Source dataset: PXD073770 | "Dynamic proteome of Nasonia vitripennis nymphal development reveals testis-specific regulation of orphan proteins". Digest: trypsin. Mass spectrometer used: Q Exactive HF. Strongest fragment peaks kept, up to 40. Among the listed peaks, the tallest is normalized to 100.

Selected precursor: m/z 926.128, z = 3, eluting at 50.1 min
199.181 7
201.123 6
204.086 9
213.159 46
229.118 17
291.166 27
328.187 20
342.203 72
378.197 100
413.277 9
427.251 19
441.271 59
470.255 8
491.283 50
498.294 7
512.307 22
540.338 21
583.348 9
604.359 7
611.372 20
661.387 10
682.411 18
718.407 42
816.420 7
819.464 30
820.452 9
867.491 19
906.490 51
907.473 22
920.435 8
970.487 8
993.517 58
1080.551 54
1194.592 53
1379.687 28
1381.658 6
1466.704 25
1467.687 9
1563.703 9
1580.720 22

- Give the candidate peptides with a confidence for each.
  IVEVVAANANSQNSGQNSSSTGGIISGSK 99%

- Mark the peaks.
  [(201.123, "internal-IS"), (213.159, "b2"), (229.118, "internal-VE"), (291.166, "y3"), (328.187, "internal-VEV"), (342.203, "b3"), (378.197, "y4"), (413.277, "a4"), (427.251, "internal-VEVV"), (441.271, "b4"), (491.283, "y5"), (540.338, "b5"), (604.359, "y6"), (611.372, "b6"), (661.387, "y7"), (682.411, "b7"), (718.407, "y8"), (819.464, "y9"), (867.491, "b9"), (906.490, "y10"), (993.517, "y11"), (1080.551, "y12"), (1194.592, "y13"), (1379.687, "y15"), (1466.704, "y16")]

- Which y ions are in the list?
  y3, y4, y5, y6, y7, y8, y9, y10, y11, y12, y13, y15 and y16.

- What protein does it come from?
  SWI/SNF complex subunit SMARCC2 (A0A7M7H7W5), residues 357 to 385.